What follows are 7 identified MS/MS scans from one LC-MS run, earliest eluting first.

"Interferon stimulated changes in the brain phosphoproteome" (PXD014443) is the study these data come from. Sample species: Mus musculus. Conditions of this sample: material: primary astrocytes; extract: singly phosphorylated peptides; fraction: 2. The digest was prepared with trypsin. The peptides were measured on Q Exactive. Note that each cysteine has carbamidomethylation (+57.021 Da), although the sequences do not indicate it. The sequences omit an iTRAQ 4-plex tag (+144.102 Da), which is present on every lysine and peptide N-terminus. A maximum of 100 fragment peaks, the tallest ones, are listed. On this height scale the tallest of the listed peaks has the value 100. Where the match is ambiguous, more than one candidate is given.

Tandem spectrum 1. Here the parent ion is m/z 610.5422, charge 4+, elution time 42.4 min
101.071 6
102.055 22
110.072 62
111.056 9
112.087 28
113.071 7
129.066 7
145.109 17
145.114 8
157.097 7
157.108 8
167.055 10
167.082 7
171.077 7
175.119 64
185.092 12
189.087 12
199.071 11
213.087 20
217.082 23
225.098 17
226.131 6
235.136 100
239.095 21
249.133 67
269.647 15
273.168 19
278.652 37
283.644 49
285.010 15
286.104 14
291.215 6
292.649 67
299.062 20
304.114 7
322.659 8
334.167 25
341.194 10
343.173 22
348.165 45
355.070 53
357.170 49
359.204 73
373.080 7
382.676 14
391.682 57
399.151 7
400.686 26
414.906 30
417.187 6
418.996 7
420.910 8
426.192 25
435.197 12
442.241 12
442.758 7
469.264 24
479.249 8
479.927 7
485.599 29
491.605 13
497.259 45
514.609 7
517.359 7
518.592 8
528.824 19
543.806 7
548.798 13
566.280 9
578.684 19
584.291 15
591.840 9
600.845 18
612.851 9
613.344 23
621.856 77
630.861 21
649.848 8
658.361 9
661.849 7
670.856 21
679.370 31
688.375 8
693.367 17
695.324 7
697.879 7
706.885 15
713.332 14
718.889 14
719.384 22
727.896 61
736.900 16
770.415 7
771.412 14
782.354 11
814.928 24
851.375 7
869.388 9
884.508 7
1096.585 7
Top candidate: QSHSESSPDGEVKSRT[Phospho]PSR, highly likely
Mods: phosphorylation on T16
Share of listed intensity explained: 60%
Precursor neutral mass: 2438.140 Da
Peaks accounted for: 175.12 is y1, 359.20 is y3, 273.17 is b1, 497.26 is b3, 249.13 is b3++, 584.29 is b4, 292.65 is b4++, 713.33 is b5, 357.17 is b5++, 400.69 is b6++, 157.11 is y1-H2O, 341.19 is y3-H2O, 442.24 is y4-H3PO4, 528.82 is y8-H3PO4++, 621.86 is y10-H3PO4++, 679.37 is y11-H3PO4++, 727.90 is y12-H3PO4++, 771.41 is y13-H3PO4++, 814.93 is y14-H3PO4++, 343.17 is b2-NH3, 479.25 is b3-H2O, 566.28 is b4-H2O, 283.64 is b4-H2O++, 695.32 is b5-H2O, 348.17 is b5-H2O++, 782.35 is b6-H2O, 391.68 is b6-H2O++, 869.39 is b7-H2O, 435.20 is b7-H2O++, 469.26 is a3, 157.10 is internal-SP-CO, 167.08 is internal-SP-H2O, 185.09 is internal-SP, 189.09 is internal-SE-CO, 199.07 is internal-SE-H2O, 213.09 is internal-PD, 217.08 is internal-SE, 225.10 is internal-SH, 286.10 is internal-SES-H2O, 304.11 is internal-SES, 399.15 is internal-PDGE, 770.42 is internal-PDGEVK, 101.07 is Q immonium, 102.06 is E immonium, 110.07 is H immonium, 112.09 is R-NH3 immonium, 145.11 is whole tag

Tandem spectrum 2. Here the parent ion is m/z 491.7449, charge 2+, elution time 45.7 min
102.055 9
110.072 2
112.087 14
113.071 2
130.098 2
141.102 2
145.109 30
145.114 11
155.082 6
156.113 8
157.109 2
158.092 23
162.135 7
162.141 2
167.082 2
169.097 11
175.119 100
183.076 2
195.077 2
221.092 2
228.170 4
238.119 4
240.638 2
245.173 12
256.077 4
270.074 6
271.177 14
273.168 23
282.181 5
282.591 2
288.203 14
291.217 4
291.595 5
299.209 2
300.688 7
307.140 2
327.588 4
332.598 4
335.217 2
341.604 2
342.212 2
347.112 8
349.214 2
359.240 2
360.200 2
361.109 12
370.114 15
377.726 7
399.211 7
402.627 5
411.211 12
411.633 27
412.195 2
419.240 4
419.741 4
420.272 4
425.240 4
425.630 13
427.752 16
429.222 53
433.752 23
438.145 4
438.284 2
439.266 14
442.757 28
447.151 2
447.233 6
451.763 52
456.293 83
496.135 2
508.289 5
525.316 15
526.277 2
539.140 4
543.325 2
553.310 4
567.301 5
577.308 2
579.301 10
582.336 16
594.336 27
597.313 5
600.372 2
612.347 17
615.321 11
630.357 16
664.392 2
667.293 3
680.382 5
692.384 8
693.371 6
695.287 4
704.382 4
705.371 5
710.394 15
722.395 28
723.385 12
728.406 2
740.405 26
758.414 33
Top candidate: QSS[Phospho]PALR, almost certain
Mods: phosphorylation on S3
Share of listed intensity explained: 45%
Precursor neutral mass: 981.475 Da
Peaks accounted for: 175.12 is y1, 288.20 is y2, 359.24 is y3, 456.29 is y4, 273.17 is b1, 360.20 is b2, 695.29 is b5, 157.11 is y1-H2O, 158.09 is y1-NH3, 271.18 is y2-NH3, 342.21 is y3-NH3, 438.28 is y4-H2O, 439.27 is y4-NH3, 525.32 is y5-H3PO4, 612.35 is y6-H3PO4, 429.22 is b3-H3PO4, 526.28 is b4-H3PO4, 597.31 is b5-H3PO4, 710.39 is b6-H3PO4, 245.17 is a1, 667.29 is a5, 442.76 is precursor-H3PO4++, 282.18 is internal-PAL, 112.09 is R-NH3 immonium, 145.11 is whole tag

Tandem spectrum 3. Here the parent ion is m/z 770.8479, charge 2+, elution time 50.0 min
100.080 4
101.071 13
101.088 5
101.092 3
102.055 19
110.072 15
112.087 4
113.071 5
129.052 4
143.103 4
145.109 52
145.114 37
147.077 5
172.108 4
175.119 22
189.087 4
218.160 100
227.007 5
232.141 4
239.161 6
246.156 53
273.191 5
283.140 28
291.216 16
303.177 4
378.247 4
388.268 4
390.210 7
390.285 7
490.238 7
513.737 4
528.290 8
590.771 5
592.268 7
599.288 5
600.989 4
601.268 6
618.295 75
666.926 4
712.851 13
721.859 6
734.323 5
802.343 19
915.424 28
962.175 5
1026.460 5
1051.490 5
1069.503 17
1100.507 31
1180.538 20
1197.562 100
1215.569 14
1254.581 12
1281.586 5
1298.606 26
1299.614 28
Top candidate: TPGQLS[Phospho]DNNSRQ, almost certain
Mods: phosphorylation on S6
Share of listed intensity explained: 60%
Precursor neutral mass: 1539.681 Da
Peaks accounted for: 147.08 is y1, 303.18 is y2, 390.21 is y3, 618.30 is y5, 246.16 is b1, 528.29 is b4, 601.27 is y5-NH3, 802.34 is y7-H3PO4, 915.42 is y8-H3PO4, 1100.51 is y10-H3PO4, 1197.56 is y11-H3PO4, 599.29 is y11-H3PO4++, 218.16 is a1, 721.86 is precursor-H3PO4++, 283.14 is internal-PGQ, 101.07 is Q immonium, 112.09 is R-NH3 immonium, 145.11 is whole tag

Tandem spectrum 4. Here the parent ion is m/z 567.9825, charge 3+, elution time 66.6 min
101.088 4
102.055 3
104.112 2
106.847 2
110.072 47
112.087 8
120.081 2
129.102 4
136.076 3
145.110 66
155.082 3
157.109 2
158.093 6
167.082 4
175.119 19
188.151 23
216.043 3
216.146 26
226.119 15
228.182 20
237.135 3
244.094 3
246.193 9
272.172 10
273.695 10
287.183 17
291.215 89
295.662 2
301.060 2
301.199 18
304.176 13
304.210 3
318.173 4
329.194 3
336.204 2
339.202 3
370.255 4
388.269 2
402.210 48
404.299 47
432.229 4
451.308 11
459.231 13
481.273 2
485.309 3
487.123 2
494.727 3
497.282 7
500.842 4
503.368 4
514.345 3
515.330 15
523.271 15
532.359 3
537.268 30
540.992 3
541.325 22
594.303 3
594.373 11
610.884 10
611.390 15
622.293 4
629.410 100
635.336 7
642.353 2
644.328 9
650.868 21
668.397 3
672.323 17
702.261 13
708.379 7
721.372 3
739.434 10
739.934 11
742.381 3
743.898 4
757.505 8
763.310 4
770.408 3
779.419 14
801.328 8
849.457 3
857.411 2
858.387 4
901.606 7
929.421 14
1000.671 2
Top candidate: AADGY[Phospho]VKPQIK, almost certain
Mods: phosphorylation on Y5
Share of listed intensity explained: 60%
Precursor neutral mass: 1700.926 Da
Peaks accounted for: 291.22 is y1, 404.30 is y2, 532.36 is y3, 629.41 is y4, 901.61 is y5, 451.31 is y5++, 1000.67 is y6, 500.84 is y6++, 650.87 is y8++, 708.38 is y9++, 743.90 is y10++, 216.15 is b1, 287.18 is b2, 402.21 is b3, 459.23 is b4, 702.26 is b5, 801.33 is b6, 537.27 is b7++, 514.35 is y3-H2O, 515.33 is y3-NH3, 642.35 is y8-NH3++, 188.15 is a1, 226.12 is internal-PQ, 244.09 is internal-ADG, 301.06 is internal-GY[Phospho], 339.20 is internal-PQI, 370.26 is internal-KP, 487.12 is internal-ADGY[Phospho], 672.32 is internal-GY[Phospho]VK, 136.08 is Y immonium, 216.04 is Y(ph) immonium, 145.11 is whole tag

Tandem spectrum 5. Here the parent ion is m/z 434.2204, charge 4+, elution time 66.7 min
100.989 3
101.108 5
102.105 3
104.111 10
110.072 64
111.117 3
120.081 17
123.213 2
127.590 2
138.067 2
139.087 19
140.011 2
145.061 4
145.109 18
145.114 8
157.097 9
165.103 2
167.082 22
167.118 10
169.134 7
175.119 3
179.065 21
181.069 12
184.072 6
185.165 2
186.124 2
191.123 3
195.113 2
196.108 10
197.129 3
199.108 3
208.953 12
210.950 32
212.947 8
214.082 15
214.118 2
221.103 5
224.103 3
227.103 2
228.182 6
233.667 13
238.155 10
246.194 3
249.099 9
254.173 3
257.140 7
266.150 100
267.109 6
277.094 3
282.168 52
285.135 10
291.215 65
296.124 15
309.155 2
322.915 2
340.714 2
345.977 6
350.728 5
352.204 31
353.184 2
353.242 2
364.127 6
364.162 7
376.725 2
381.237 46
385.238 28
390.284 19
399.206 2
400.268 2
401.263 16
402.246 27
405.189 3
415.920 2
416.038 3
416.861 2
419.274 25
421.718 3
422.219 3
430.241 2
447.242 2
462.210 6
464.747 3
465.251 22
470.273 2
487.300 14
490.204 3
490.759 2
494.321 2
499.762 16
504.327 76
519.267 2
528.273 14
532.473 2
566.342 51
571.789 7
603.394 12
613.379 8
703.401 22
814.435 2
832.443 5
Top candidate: HVLSGS[Phospho]PEHFQK, highly likely
Mods: phosphorylation on S6
Share of listed intensity explained: 47%
Precursor neutral mass: 1732.852 Da
Peaks accounted for: 291.22 is y1, 419.27 is y2, 566.34 is y3, 703.40 is y4, 352.20 is y4++, 832.44 is y5, 465.25 is y6++, 282.17 is b1, 381.24 is b2, 191.12 is b2++, 494.32 is b3, 401.26 is y2-H2O, 402.25 is y2-NH3, 814.44 is y5-H2O, 499.76 is y7-H3PO4++, 528.27 is y8-H3PO4++, 571.79 is y9-H3PO4++, 254.17 is a1, 353.24 is a2, 145.06 is internal-SG, 199.11 is internal-PE-CO, 227.10 is internal-PE, 249.10 is internal-EH-H2O, 257.14 is internal-HF-CO, 267.11 is internal-EH, 285.14 is internal-HF, 364.16 is internal-PEH, 110.07 is H immonium, 120.08 is F immonium, 145.11 is whole tag

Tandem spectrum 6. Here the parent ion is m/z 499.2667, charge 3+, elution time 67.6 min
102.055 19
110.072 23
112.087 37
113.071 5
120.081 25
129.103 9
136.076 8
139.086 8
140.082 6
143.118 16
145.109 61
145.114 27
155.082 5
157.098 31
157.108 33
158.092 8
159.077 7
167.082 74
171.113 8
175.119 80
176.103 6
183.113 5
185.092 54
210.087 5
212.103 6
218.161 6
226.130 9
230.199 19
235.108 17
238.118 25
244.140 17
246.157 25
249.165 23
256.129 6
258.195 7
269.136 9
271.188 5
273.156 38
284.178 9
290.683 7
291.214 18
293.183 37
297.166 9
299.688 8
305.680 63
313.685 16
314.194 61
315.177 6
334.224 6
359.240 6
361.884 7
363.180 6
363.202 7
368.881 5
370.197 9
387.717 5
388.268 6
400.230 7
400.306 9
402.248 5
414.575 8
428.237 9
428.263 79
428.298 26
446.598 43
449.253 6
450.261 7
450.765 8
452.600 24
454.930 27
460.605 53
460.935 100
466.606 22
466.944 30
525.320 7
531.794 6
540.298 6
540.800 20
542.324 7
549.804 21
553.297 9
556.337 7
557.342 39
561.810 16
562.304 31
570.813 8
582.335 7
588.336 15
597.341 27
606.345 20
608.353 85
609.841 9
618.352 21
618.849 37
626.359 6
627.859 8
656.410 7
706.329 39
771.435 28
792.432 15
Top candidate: IGLEVDRRAS[Phospho]R, almost certain
Mods: phosphorylation on S10
Share of listed intensity explained: 26%
Precursor neutral mass: 1494.778 Da
Peaks accounted for: 175.12 is y1, 363.18 is y5++, 258.20 is b1, 428.30 is b3, 557.34 is b4, 656.41 is b5, 771.44 is b6, 542.32 is b8++, 157.11 is y1-H2O, 158.09 is y1-NH3, 244.14 is y2-H3PO4, 315.18 is y3-H3PO4, 314.19 is y5-H3PO4++, 570.81 is y10-H3PO4++, 230.20 is a1, 400.31 is a3, 466.61 is precursor-H3PO4+++, 102.06 is E immonium, 112.09 is R-NH3 immonium, 145.11 is whole tag, 466.94 is precursor-H3PO4+++ isotope

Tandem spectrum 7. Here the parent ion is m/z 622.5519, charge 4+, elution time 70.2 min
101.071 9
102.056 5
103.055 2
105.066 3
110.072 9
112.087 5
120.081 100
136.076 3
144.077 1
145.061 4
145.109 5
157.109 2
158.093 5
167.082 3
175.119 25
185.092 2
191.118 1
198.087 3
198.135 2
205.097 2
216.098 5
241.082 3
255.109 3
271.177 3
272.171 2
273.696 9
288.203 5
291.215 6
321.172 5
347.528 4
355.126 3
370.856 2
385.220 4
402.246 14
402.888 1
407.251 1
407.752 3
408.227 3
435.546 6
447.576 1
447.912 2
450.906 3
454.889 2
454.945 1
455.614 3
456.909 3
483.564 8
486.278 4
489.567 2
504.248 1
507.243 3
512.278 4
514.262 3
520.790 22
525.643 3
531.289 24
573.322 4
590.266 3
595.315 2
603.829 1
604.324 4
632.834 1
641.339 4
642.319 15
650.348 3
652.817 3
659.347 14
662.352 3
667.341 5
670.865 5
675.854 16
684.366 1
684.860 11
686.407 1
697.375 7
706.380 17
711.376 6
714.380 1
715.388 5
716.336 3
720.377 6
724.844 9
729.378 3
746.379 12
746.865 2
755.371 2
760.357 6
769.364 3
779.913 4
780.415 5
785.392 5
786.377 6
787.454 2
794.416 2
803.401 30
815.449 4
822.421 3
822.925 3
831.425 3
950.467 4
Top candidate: SRGQLERS[Phospho]PSGSAFGSQENLR, highly likely; or SRGQLERSPSGS[Phospho]AFGSQENLR, less likely
Mods: phosphorylation on S8
Share of listed intensity explained: 66%
Precursor neutral mass: 2486.178 Da
Peaks accounted for under the best match: 175.12 is y1, 288.20 is y2, 402.25 is y3, 531.29 is y4, 659.35 is y5, 746.38 is y6, 803.40 is y7, 950.47 is y8, 573.32 is b4, 686.41 is b5, 815.45 is b6, 408.23 is b6++, 486.28 is b7++, 489.57 is b12+++, 769.36 is b13++, 157.11 is y1-H2O, 158.09 is y1-NH3, 271.18 is y2-NH3, 385.22 is y3-NH3, 514.26 is y4-NH3, 641.34 is y5-H2O, 642.32 is y5-NH3, 321.17 is y5-H2O++, 785.39 is y7-H2O, 786.38 is y7-NH3, 520.79 is b8-H3PO4++, 652.82 is b10-H2O++, 684.86 is b12-H3PO4++, 724.84 is b12-H2O++, 720.38 is b13-H3PO4++, 760.36 is b13-H2O++, 822.42 is b15-H3PO4++, 787.45 is a6, 145.06 is internal-SG, 167.08 is internal-PS-H2O, 185.09 is internal-PS, 198.09 is internal-SQ-H2O, 205.10 is internal-FG, 216.10 is internal-SQ, 101.07 is Q immonium, 102.06 is E immonium, 112.09 is R-NH3 immonium, 120.08 is F immonium, 145.11 is whole tag, 822.93 is b15-H3PO4++ isotope